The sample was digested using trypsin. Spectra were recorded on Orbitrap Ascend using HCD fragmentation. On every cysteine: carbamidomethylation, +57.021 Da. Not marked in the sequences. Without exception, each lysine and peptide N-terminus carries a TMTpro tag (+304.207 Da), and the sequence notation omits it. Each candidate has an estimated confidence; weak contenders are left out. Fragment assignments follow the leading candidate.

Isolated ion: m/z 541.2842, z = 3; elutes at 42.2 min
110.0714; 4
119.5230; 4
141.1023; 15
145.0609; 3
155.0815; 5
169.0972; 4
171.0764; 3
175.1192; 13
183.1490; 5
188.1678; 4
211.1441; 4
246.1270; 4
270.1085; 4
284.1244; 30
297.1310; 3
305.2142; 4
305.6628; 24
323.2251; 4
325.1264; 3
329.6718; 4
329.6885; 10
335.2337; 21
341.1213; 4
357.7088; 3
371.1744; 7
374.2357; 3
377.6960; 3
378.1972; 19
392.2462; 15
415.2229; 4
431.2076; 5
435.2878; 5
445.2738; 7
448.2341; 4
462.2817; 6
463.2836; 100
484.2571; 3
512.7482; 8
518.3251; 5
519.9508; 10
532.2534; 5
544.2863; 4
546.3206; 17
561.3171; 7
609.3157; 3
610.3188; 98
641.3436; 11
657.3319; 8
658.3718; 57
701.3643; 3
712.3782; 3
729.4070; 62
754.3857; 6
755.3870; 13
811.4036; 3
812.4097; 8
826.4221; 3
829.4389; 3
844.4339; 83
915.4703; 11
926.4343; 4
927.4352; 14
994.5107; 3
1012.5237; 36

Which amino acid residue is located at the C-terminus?
Residue: arginine (R).

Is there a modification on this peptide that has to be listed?
Yes, specifically oxidation on M3.

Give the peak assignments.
{"int PA-CO": 141.1023, "int PA": 169.0972, "y(1)": 175.1192, "int PL-CO": 183.1490, "int PL": 211.1441, "int PAD": 284.1244, "intact tag": 305.2142, "y(5)²⁺": 329.6885, "int PLC": 371.1744, "b(1)": 392.2462, "y(3)-NH3": 431.2076, "a(2)": 435.2878, "b(2)-H2O": 445.2738, "y(3)": 448.2341, "b(2)": 463.2836, "int PLCL": 484.2571, "p-CH4SO³⁺": 519.9508, "y(4)-NH3": 544.2863, "b(3)-CH4SO": 546.3206, "y(4)": 561.3171, "b(3)": 610.3188, "y(5)-NH3": 641.3436, "y(5)": 658.3718, "y(6)-NH3": 712.3782, "y(6)": 729.4070, "y(7)-H2O": 826.4221, "b(6)-CH4SO": 829.4389, "y(7)": 844.4339, "y(8)": 915.4703, "y(9)-H2O": 994.5107, "y(9)": 1012.5237}

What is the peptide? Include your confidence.
SAM[+15.9949]PADAPLCLR (confidence 99%)